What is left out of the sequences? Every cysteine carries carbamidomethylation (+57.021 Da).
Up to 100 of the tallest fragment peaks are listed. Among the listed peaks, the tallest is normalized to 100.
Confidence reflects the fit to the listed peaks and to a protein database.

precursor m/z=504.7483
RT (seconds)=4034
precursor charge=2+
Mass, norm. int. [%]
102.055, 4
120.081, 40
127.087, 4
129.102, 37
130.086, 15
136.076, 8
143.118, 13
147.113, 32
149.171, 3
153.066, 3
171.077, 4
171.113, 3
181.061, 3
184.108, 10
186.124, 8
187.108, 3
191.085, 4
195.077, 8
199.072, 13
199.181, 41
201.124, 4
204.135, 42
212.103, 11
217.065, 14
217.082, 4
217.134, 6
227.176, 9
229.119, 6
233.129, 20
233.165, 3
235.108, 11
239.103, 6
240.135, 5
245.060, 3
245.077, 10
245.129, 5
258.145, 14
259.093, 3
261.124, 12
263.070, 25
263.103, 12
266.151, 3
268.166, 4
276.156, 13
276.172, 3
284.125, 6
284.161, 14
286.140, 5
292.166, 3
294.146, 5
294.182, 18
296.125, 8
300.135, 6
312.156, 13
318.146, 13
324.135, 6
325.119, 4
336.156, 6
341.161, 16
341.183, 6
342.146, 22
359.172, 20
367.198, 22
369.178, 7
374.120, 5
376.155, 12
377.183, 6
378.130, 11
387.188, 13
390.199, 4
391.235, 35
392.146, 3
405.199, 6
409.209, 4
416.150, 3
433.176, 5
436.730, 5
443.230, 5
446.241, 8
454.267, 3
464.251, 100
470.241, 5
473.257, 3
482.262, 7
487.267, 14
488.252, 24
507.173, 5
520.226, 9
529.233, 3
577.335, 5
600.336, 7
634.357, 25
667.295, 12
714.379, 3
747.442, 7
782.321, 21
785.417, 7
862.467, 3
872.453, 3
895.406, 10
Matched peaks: [(147.113, "y1 +K"), (276.156, "y2 +E"), (405.199, "y3 +E"), (520.226, "y4 +D"), (667.295, "y5 +F"), (782.321, "y6 +D"), (895.406, "y7 +L"), (227.176, "b2 +IL"), (129.102, "y1-H2O"), (130.086, "y1-NH3"), (258.145, "y2-H2O"), (387.188, "y3-H2O"), (199.181, "a2"), (374.120, "internal-DEE"), (378.130, "internal-DFD"), (392.146, "internal-FDE"), (507.173, "internal-DFDE"), (102.055, "imm. E"), (120.081, "imm. F")]
Peptide: ILDFDEEK 0.99
Mods: none | Monoisotopic mass: 1007.4811 Da | Bonds covered: 7 of 7 | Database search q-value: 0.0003 | Protein match: Dinuclear metal center protein, YbgI family (HMPREF0397_0657, D5RBS2) | Location: 124-131 | Protein's organism: Fusobacterium nucleatum | Residues the ladder does not order: none
Looks chimeric with: M[+15.9949]DLGLPYGK (2+, m/z 505.25): y2 204.135, b2 263.070, y3 367.198, b3 376.155, b4 433.176, y4 464.251, y5 577.335, y6 634.357, y7 747.442, y8 862.467

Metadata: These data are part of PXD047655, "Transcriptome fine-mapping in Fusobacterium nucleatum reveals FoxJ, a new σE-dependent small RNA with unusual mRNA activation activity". Derived from Fusobacterium nucleatum subsp. nucleatum ATCC 23726. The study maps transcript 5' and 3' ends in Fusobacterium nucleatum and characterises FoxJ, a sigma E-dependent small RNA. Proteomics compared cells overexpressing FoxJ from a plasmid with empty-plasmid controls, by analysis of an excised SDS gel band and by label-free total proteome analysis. Experimental condition: strain: ATCC 23726; material: cells; genome: NZ_CP028109.1. The protease used was trypsin. The measurements used Orbitrap Fusion as the mass spectrometer and HCD for fragmentation.